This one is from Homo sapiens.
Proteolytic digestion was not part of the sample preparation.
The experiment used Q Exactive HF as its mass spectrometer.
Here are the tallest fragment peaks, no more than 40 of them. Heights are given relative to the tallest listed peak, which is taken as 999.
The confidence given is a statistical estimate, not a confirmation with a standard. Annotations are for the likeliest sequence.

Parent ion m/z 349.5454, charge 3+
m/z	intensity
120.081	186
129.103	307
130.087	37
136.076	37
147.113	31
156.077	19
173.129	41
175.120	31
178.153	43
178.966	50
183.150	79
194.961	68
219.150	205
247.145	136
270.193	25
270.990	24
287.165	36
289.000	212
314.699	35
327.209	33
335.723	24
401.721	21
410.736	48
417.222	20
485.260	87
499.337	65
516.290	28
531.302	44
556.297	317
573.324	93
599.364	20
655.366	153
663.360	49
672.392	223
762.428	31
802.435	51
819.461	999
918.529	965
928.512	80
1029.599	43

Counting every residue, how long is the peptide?
Its length is 9 residues.

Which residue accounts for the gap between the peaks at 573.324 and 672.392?
Peak-to-peak difference 99.068; matches valine (V), residue mass 99.068.

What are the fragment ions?
120.08 = immonium F, 175.12 = y1, 219.15 = internal VF-CO, 247.15 = internal VF, 287.17 = y5 2+, 401.72 = y7-NH3 2+, 485.26 = y4-NH3, 556.30 = y5-NH3, 573.32 = y5, 655.37 = y6-NH3, 672.39 = y6, 802.44 = y7-NH3, 819.46 = y7, 918.53 = y8

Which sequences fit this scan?
KVFVAGRNR - almost certain, 99%

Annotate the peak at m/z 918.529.
The signal at m/z 918.529 is annotated y8: the last 8 residues (VFVAGRNR), charge 1+.